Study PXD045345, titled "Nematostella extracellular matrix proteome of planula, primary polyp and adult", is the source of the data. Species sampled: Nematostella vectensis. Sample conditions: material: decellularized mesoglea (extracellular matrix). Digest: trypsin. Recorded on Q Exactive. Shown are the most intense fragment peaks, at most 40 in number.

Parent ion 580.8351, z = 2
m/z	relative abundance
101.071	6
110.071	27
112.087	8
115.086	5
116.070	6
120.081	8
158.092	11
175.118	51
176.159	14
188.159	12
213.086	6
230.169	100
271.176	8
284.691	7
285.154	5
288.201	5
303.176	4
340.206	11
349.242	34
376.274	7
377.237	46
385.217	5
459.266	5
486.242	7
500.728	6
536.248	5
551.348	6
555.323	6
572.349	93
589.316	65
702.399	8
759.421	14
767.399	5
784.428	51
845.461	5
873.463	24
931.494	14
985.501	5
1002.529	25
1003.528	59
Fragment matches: 230.169 intact tag | 572.349 y5 | 589.316 b3 | 784.428 y7 | 175.118 y1 | 377.237 b1 | 349.242 a1 | 873.463 b6 | 759.421 b5 | 158.092 y1-NH3 | 702.399 b4 | 120.081 imm(F) | 112.087 imm(R-NH3) | 271.176 y2-NH3 | 555.323 y5-NH3 | 213.086 int(PD) | 285.154 int(LGN) | 385.217 y3-NH3 | 767.399 y7-NH3 | 288.201 y2 | 459.266 y4
Candidate: (tmt)-FPDLGNLR, 99%
Molecular formula: C50[13C]4H86N13[15N]O14
Monoisotopic mass: 1159.6552 Da
Precursor mass error: +0.3 ppm
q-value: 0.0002
Order taken from the database: P2-D3